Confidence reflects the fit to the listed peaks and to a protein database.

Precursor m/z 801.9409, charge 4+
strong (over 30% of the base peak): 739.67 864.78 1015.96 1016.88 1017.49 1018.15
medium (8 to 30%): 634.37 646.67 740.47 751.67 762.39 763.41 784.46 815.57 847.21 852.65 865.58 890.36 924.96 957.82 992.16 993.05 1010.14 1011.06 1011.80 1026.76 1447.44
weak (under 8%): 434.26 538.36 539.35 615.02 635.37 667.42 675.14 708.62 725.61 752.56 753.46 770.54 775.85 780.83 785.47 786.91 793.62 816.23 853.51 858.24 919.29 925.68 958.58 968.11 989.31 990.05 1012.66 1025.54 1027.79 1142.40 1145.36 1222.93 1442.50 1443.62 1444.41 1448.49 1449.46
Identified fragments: 739.67 [b8^2+], 864.78 [y10^2+], 852.65 [b10^2+], 762.39 [b4], 751.67 [y8^2+], 646.67 [b6^2+], 924.96 [b12^2+ or y17^3+], 847.21 [b15^3+], 763.41 [b4 isotope], 634.37 [b3], 957.82 [y12^2+], 615.02 [y5^2+], 538.36 [y2], 667.42 [y3], 989.31 [b13^2+], 675.14 [b7^2+], 635.37 [b3 isotope], 816.23 [y9^2+], 539.35 [y2 isotope]
Leading candidate: (tmtpro)-EAEQPK(tmtpro)GEPESGEK(tmtpro)EESK(tmtpro)
Probability correct: 99%
Chemical formula: C113[13C]28H230N26[15N]8O48
Monoisotopic mass: 3203.7304 Da
Precursor mass error: +1.3 ppm
Backbone bonds with an ion: 10 of 17
Protein match: Heterochromatin protein 1-binding protein 3 (Hp1bp3, Q6P747)
Position in protein: 92-109
Species: Rattus norvegicus
Precursor neutral mass: 3203.734 Da
Order not fixed by the main ion series: E1-E3, P5-K6, S11-E13, K14-E15, S17-K18

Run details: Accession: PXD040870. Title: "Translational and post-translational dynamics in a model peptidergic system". Origin (species): Rattus norvegicus. Recorded for this sample: strain: Sprague Dawley; material: supraoptic nucleus (neuronal cell bodies); group: treatments mixed within TMT plex: control and 48 h water deprivation; fraction: 13. enzyme=trypsin. Tandem mass spectra were obtained on Orbitrap Fusion Lumos by means of CID fragmentation. Expect fragment mass errors of up to 0.5 m/z.